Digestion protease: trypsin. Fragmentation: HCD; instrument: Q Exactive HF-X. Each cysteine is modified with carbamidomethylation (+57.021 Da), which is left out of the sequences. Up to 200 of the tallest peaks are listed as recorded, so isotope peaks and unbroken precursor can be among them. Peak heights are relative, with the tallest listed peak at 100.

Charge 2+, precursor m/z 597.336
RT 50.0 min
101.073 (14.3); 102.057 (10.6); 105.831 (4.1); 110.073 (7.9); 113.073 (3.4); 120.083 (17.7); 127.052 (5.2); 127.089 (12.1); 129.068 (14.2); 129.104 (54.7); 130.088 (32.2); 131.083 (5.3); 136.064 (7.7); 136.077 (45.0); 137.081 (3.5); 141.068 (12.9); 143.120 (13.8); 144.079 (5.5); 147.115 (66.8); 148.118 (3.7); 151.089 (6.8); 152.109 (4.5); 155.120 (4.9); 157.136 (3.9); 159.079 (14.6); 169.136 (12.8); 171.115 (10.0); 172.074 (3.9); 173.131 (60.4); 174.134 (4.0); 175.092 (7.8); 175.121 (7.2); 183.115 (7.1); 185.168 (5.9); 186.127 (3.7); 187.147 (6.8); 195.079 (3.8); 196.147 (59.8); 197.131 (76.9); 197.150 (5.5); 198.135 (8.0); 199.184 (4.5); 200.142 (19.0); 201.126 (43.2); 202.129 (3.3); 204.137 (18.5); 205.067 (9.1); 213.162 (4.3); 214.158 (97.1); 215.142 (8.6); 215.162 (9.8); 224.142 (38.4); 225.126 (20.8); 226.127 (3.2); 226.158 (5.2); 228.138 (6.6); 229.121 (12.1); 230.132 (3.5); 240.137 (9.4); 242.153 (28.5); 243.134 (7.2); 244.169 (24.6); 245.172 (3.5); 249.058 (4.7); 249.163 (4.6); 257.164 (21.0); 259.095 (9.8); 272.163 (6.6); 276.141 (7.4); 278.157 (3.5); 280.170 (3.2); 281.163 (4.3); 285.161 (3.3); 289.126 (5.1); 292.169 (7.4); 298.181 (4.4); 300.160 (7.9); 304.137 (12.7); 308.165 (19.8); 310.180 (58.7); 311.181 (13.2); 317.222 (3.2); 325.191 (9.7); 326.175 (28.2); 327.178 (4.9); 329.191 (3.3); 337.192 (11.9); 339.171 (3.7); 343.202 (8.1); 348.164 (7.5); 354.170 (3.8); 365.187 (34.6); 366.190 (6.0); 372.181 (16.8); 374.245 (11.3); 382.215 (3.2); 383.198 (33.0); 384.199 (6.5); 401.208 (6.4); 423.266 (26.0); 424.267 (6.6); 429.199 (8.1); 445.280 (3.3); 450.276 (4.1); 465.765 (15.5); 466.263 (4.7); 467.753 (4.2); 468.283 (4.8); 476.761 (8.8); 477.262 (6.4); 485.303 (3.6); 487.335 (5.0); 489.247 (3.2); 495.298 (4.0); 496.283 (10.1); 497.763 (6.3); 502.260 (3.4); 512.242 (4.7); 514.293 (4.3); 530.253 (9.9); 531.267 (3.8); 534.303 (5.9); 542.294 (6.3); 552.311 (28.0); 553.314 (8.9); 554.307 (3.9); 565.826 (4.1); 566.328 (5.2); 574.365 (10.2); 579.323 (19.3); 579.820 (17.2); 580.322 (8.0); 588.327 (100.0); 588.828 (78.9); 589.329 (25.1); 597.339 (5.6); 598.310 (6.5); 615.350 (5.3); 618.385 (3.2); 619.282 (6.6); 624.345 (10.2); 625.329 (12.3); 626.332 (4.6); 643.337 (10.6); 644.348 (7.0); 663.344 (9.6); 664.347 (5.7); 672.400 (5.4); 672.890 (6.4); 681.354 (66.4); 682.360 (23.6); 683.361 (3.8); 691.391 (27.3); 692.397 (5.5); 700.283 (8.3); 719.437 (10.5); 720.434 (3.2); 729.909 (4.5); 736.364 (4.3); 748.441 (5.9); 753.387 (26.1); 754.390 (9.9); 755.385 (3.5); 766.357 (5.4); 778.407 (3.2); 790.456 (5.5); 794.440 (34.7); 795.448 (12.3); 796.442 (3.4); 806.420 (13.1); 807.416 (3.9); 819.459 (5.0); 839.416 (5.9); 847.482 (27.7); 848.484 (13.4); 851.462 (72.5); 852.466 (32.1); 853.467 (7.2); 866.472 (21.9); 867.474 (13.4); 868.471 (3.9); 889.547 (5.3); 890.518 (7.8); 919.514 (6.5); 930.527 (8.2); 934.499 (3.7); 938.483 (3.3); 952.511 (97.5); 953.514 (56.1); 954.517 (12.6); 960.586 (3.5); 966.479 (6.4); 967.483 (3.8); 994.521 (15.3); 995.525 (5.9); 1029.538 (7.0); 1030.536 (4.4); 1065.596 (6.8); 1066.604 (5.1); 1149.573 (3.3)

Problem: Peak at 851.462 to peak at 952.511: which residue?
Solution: The peaks are 101.049 apart, matching threonine (T) with residue mass 101.048.

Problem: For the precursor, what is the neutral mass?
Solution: Computed: 1192.657 Da. Method: (m/z − 1.00728) × 2.

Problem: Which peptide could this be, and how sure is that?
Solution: QLTGLEELYK
Est. probability: 0.99

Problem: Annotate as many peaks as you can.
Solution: 101.073 (a1) | 102.057 (imm. E) | 129.104 (y1-18) | 130.088 (y1-17) | 131.083 (internal-TG-28) | 136.077 (imm. Y) | 137.081 (imm. Y iso1) | 141.068 (internal-TG-18) | 143.120 (internal-GL-28) | 147.115 (y1) | 148.118 (y1 iso1) | 159.079 (internal-TG) | 171.115 (internal-GL) | 187.147 (internal-LT-28) | 197.131 (internal-LT-18) | 198.135 (internal-LT-18 iso1) | 214.158 (a2) | 215.142 (internal-LT) | 215.162 (a2 iso1) | 224.142 (b2-18) | 225.126 (b2-17) | 226.127 (b2-17 iso1) | 242.153 (b2) | 259.095 (internal-EE) | 272.163 (internal-LTG) | 292.169 (y2-18) | 300.160 (internal-GLE) | 310.180 (y2) | 311.181 (y2 iso1) | 325.191 (b3-18) | 326.175 (b3-17) | 327.178 (b3-17 iso1) | 343.202 (b3) | 354.170 (internal-LEE-18) | 372.181 (internal-LEE) | 382.215 (b4-18) | 383.198 (b4-17) | 384.199 (b4-17 iso1) | 401.208 (internal-TGLE) | 423.266 (y3) | 424.267 (y3 iso1) | 467.753 (y8-18^2+) | 476.761 (y8^2+) | 477.262 (y8^2+ iso1) | 495.298 (b5-18) | 496.283 (b5-17) | 534.303 (y4-18) | 552.311 (y4) | 553.314 (y4 iso1) | 588.327 (precursor-18^2+) | 588.828 (precursor-18^2+ iso1) | 589.329 (precursor-18^2+ iso2) | 624.345 (b6-18) | 625.329 (b6-17) | 626.332 (b6-17 iso1) | 663.344 (y5-18) | 664.347 (y5-18 iso1) | 681.354 (y5) | 682.360 (y5 iso1) | 683.361 (y5 iso2) | 753.387 (b7-18) | 754.390 (b7-18 iso1) | 794.440 (y6) | 795.448 (y6 iso1) | 851.462 (y7) | 852.466 (y7 iso1) | 853.467 (y7 iso2) | 866.472 (b8-18) | 867.474 (b8-18 iso1) | 868.471 (b8-18 iso2) | 934.499 (y8-18) | 952.511 (y8) | 953.514 (y8 iso1) | 954.517 (y8 iso2) | 1029.538 (b9-18) | 1030.536 (b9-18 iso1) | 1065.596 (y9) | 1066.604 (y9 iso1)

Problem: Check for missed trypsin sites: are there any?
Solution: No missed sites.

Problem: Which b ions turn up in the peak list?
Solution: b2 and b3.